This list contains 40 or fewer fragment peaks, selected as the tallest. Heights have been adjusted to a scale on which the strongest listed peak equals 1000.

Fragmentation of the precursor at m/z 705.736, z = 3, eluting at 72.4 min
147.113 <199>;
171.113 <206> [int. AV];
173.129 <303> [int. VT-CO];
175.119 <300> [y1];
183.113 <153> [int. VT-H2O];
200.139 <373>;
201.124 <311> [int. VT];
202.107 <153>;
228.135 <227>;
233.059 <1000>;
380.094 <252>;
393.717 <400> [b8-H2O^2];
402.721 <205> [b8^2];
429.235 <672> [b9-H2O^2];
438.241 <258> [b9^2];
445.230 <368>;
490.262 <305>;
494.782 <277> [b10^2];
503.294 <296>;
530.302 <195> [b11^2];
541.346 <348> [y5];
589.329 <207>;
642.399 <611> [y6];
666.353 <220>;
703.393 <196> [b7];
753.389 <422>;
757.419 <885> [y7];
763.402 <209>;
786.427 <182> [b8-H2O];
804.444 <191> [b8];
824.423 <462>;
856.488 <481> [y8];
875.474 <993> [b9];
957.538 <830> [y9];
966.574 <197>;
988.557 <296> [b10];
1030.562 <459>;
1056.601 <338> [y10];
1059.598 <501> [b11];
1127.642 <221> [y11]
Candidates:
  RALAAGYTALAVTVDTPVLGR - 0.99
Mods: none
Monoisotopic mass: 2114.1848 Da
Intensity explained: 64%
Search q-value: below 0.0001
Probable co-eluting peptide: YKDGVM[Oxidation]LAADTLASYGSLAR/3 at m/z 706.69, with y5 (503.29); y6 (666.35); y7 (753.39); y8 (824.42)

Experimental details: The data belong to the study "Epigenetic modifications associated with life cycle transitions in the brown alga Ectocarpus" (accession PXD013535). The sample was sourced from Ectocarpus siliculosus. Experimental condition: strain: Ec32; material: histones from isolated nuclei; extract: acid-extracted histones, SDS-PAGE gel band, protease digest. Protein cleavage by trypsin. Instrument: Q Exactive HF-X (fragmentation by HCD).